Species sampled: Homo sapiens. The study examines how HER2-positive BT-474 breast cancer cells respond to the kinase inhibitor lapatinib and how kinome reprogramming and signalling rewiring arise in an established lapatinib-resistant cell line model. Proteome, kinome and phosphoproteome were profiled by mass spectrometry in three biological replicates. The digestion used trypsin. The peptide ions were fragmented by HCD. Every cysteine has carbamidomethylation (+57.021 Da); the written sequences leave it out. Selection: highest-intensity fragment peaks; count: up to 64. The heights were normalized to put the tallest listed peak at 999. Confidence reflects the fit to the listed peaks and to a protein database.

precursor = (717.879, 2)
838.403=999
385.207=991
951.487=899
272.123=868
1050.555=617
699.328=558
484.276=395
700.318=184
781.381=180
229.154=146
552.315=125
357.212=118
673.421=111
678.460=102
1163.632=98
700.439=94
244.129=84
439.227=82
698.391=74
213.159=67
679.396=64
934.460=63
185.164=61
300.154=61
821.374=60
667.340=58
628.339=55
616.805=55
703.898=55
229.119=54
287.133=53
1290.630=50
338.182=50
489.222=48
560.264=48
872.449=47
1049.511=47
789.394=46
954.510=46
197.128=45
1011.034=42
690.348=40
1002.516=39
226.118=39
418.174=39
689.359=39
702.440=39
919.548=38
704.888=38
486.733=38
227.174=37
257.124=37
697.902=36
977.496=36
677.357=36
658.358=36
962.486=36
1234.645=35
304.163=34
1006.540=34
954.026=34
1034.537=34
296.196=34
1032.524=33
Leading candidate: (+43.01)-DIIVIGNDITYR
How sure: secure
Calculated mass: 1433.7514 Da
Bonds covered: 9 of 11
Source protein: Acetyl-CoA carboxylase 1 (ACACA, Q13085)
Protein's organism: Homo sapiens
Precursor neutral mass: 1433.743 Da
Residues whose order the peaks leave open: D1-I2, Y11-R12
Labelled peaks:
y2	338.182
y3	439.227
y4	552.315
y5	667.340
y6	781.381
y7	838.403
y8	951.487
y9	1050.555
y10	1163.632
b2	272.123
b3	385.207
b4	484.276
y7-NH3	821.374
y8-NH3	934.460
a2	244.129
a3	357.212
int IV-CO	185.164
int IV	213.159
int II	227.174
int DI	229.119